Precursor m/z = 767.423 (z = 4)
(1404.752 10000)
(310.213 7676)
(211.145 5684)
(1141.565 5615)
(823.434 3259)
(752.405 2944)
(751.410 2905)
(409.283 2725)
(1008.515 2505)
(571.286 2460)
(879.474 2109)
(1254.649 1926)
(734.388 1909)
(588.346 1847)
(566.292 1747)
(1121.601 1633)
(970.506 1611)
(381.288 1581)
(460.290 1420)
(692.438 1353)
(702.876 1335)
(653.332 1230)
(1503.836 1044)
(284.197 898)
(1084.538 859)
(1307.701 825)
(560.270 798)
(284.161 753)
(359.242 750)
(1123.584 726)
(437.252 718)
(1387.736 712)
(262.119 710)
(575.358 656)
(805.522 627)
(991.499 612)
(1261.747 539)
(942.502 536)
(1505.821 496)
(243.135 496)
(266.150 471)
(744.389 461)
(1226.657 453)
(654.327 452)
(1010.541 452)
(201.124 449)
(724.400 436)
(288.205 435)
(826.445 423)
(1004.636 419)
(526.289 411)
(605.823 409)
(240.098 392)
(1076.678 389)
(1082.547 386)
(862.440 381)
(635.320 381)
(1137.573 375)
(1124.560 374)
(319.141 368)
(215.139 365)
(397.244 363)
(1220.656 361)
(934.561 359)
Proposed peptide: SLVHESVAFNGIPLVVPSVLEQYQTALR, 99%
PTMs: none
Molecular formula: C140H224N36O41
Explained intensity: 86%
Peptide ends: one end was not made by the enzyme
Assignments:
| m/z | ion |
|---|---|
| 201.124 | b2 |
| 211.145 | int. IP |
| 215.139 | int. LE-CO |
| 243.135 | int. LE |
| 262.119 | int. FN |
| 266.150 | int. VPS-H2O |
| 284.161 | int. VPS |
| 288.205 | y2 |
| 310.213 | int. PLV |
| 319.141 | int. FNG |
| 359.242 | y3 |
| 397.244 | int. PSVL |
| 409.283 | int. PLVV |
| 437.252 | b4 |
| 460.290 | y4 |
| 526.289 | int. PSVLE |
| 566.292 | b5 |
| 571.286 | b11++ |
| 588.346 | y5 |
| 635.320 | b6-H2O |
| 653.332 | b6 |
| 702.876 | y12++ |
| 724.400 | a7 |
| 734.388 | b7-H2O |
| 751.410 | y6 |
| 752.405 | b7 |
| 823.434 | b8 |
| 862.440 | y7-NH3 |
| 879.474 | y7 |
| 942.502 | a9 |
| 970.506 | b9 |
| 991.499 | y8-NH3 |
| 1008.515 | y8 |
| 1084.538 | b10 |
| 1121.601 | y9 |
| 1141.565 | b11 |
| 1220.656 | y10 |
| 1226.657 | a12 |
| 1254.649 | b12 |
| 1307.701 | y11 |
| 1387.736 | y12-NH3 |
| 1404.752 | y12 |
| 1503.836 | y13 |

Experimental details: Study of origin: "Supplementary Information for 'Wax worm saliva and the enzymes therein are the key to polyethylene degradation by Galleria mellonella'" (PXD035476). This one is from Galleria mellonella. The study asks whether wax worm (Galleria mellonella larva) saliva and its enzymes oxidize and depolymerize polyethylene. Saliva proteins were profiled by shotgun proteomics, and fractions from size exclusion and ion exchange chromatography were analysed to narrow down candidate oxidases. The proteins had been digested by trypsin. Mass spectrometer used: Q Exactive HF.